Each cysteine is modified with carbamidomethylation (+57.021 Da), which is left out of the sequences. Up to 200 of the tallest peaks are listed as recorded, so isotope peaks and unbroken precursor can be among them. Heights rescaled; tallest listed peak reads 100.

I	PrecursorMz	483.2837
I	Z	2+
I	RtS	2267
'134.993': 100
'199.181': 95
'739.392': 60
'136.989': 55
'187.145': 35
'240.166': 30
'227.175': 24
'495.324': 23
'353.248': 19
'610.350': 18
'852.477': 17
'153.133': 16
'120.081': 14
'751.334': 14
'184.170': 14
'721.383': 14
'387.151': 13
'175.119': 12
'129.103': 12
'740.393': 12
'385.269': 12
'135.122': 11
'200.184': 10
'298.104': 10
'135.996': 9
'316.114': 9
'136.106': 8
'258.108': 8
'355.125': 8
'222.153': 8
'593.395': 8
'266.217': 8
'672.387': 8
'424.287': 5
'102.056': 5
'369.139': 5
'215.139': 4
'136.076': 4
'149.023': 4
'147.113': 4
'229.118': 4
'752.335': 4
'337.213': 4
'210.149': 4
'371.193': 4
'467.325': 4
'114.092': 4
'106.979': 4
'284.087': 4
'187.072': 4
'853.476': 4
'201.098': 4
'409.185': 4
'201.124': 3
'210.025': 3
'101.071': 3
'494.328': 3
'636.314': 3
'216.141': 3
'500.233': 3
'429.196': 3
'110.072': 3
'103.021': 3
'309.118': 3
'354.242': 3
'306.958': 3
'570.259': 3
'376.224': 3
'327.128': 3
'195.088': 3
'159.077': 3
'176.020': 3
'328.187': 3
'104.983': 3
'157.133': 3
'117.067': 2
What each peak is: 102.056 [imm. E], 135.122 [y1-H2O], 136.106 [y1-NH3], 153.133 [y1], 159.077 [int(DA-CO)], 187.072 [int(DA)], 199.181 [a2], 200.184 [a2+i], 201.124 [int(LS)], 222.153 [y2-H2O], 227.175 [b2], 240.166 [y2], 258.108 [int(DAA)], 298.104 [int(EDA-H2O)], 316.114 [int(EDA)], 353.248 [y3], 371.193 [int(DAAL)], 387.151 [int(EDAA)], 424.287 [y4], 429.196 [int(LEDA)], 495.324 [y5], 610.350 [y6], 721.383 [y7-H2O], 739.392 [y7], 740.393 [y7+i], 852.477 [y8], 853.476 [y8+i]
Peptide call: LLEDAALSK(+6.02) (prob. 0.99)
Formula: C36[13C]6H74N10O15; Precursor error: -0.8 ppm; Matched intensity: 51%; Observed mass: 964.553 Da; Order not fixed by the main ion series: none

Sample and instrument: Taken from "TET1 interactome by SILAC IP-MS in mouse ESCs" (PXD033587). The origin of the sample is Mus musculus. The study asks whether TET1 has catalytic activity-independent functions at bivalent genes in mouse embryonic stem cells by mapping its protein interactome. FLAG-tagged TET1 immunoprecipitates were compared with empty-vector immunoprecipitates by SILAC, in two label-swapped biological replicates. The peptides result from digestion with trypsin. The peptide ions were fragmented by HCD; the mass spectrometer was LTQ Orbitrap Velos.